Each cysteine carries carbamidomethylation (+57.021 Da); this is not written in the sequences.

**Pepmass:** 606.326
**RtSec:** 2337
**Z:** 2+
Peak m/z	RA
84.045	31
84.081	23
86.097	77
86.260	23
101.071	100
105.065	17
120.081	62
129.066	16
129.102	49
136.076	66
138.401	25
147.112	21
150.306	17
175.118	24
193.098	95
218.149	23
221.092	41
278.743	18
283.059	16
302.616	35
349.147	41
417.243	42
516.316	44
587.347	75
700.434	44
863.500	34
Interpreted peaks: 147.112 [y1], 218.149 [y2], 417.243 [y4], 516.316 [y5], 587.347 [y6], 700.434 [y7], 863.500 [y8], 221.092 [b2], 349.147 [b3], 129.102 [y1-H2O], 193.098 [a2], 84.045 [immonium Q-NH3], 84.081 [immonium K-NH3], 86.097 [immonium L/I], 101.071 [immonium Q], 136.076 [immonium Y]
Sequences that fit:
#1 GYQYLAVAQAK	secure
Modified residues: none
Formula: C56H86N14O16
Calculated monoisotopic mass: 1210.6346 Da
Cleavages seen: 8 of 10
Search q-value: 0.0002
Species: Aspergillus brasiliensis
Measured neutral mass: 1210.637 Da
Residues the ladder does not order: G1-Y2, A8-Q9

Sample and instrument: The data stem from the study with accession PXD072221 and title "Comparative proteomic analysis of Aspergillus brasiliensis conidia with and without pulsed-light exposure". Sample: Aspergillus brasiliensis CBS 101740. Conditions of this sample: strain: CBS 101740; material: conidia; treatment: pulsed light; dose: 1.24 J/cm2. Peptides were generated by digestion with trypsin. MS used: Q Exactive HF.